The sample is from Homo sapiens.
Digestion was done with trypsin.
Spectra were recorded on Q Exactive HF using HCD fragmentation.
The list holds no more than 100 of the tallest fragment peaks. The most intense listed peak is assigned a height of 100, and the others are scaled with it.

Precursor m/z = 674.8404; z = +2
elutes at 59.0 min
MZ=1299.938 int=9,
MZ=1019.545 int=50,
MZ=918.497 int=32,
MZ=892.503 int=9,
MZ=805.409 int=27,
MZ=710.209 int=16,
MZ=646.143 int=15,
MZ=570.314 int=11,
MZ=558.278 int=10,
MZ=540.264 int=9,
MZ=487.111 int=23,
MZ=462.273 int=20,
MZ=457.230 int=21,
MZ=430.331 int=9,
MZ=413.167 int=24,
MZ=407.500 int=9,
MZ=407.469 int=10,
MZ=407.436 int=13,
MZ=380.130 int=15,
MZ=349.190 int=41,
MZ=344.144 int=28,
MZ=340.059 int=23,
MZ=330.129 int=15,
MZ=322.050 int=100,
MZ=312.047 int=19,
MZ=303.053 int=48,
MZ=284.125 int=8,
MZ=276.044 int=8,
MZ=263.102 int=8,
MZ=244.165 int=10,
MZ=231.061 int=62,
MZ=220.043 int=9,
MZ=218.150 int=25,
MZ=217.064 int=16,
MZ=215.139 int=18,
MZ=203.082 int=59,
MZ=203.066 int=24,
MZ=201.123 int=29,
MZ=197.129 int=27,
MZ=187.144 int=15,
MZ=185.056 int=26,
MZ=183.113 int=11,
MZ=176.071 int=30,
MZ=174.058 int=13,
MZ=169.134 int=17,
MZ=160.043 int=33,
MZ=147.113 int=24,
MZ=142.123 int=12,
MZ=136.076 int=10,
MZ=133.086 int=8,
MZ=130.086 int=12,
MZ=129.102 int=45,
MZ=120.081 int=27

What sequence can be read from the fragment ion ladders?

Converting the precursor at m/z 674.8404 (2+) to neutral mass gives 1347.666 Da.

y ions, from the C-terminus, starting at water plus a proton (19.018):
y1 147.113: +128.095 = K
y2 218.150: +71.037 = A
y3 349.190: +131.040 = M
y4 462.273: +113.083 = L/I
y? 805.409: +343.136 = a gap that this step does not resolve
y? 918.497: +113.088 = L/I
y? 1019.545: +101.048 = T
MH+ - last y ion: 329.13 = a gap that this step does not resolve

The b ladder begins at 1.007 (a proton) and is read from the N-terminus:
b2 231.061: +230.054 = maybe D + D
b3 330.129: +99.068 = V

These steps get as far as <gap 230.054>VTL<gap 343.136>LMAK, leaving the gaps open. L is written for L/I.

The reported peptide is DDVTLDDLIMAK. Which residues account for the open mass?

Gap 230.054 -> DD (230.054)
Gap 343.136 -> DDL (343.138)
The peptide's calculated mass is 1347.659 Da.

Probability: 99%
Assigned peaks: [(231.061, "b2"), (1019.545, "y9"), (129.102, "y1-H2O"), (349.190, "y3"), (918.497, "y8"), (201.123, "y2-NH3"), (344.144, "int(LDD)"), (805.409, "y7"), (218.150, "y2"), (147.113, "y1"), (413.167, "b4-H2O"), (203.066, "a2"), (457.230, "int(LDDL)"), (462.273, "y4"), (330.129, "b3"), (130.086, "y1-NH3")]